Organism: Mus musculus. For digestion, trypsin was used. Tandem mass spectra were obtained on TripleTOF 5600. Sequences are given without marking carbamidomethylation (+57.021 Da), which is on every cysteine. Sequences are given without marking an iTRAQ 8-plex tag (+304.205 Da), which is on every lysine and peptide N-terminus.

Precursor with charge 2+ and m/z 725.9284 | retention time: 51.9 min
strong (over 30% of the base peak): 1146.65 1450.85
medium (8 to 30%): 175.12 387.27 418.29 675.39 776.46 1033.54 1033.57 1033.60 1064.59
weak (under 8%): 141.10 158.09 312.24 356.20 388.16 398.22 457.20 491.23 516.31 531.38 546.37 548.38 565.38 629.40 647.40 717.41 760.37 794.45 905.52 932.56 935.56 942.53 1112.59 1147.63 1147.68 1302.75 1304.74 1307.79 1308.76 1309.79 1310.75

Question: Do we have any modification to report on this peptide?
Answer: No.

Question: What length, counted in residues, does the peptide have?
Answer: 9 residues long.

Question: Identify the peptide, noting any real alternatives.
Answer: {"IQEFIELVR": "99%"}

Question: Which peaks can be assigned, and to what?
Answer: 1450.85 = p, 1033.57 = y8, 418.29 = b1, 175.12 = y1, 387.27 = y3, 1064.59 = b6, 675.39 = b3, 776.46 = y6, 158.09 = y1-NH3, 629.40 = y5, 935.56 = b5, 516.31 = y4, 905.52 = y7, 546.37 = b2, 717.41 = p-NH3^2, 647.40 = a3

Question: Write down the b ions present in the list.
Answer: b1, b2, b3, b5 and b6.

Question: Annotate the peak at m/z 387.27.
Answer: Identity of m/z 387.27: y3 - the last 3 residues (LVR), charge 1+.